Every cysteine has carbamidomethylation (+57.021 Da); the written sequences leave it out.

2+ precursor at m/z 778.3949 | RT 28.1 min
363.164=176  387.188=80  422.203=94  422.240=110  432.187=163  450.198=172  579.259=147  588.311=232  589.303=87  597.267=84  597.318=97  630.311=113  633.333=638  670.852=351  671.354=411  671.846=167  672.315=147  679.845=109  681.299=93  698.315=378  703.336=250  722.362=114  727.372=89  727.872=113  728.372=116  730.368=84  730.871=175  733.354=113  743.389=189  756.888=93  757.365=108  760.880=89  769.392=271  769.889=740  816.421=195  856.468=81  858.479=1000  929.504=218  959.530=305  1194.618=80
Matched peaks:
422.240  y_4
633.333  y_6
858.479  y_8
959.530  y_9
597.318  y_11 2+
670.852  y_12 2+
727.872  y_13 2+
363.164  b_3
450.198  b_4
597.267  b_5
698.315  b_6
588.311  y_11-H2O 2+
432.187  b_4-H2O
579.259  b_5-H2O
422.203  a_4
769.392  parent-H2O 2+
769.889  parent-NH3 2+
671.354  y_12 2+ iso1
728.372  y_13 2+ iso1
Matches:
#1 TNFSFTPKPNFGAK: 99%
Mods: none | Molecular formula: C73H106N18O20 | Share of listed intensity explained: 68% | Bonds covered: 8 of 13 | Precursor neutral mass: 1554.775 Da | Stretches of unproven order: P7-K8, P9-N10, F11-K14

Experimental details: Taxonomy: Flavobacterium sp. F52. Proteolytic enzyme: trypsin. For these measurements the instrument was Orbitrap Fusion.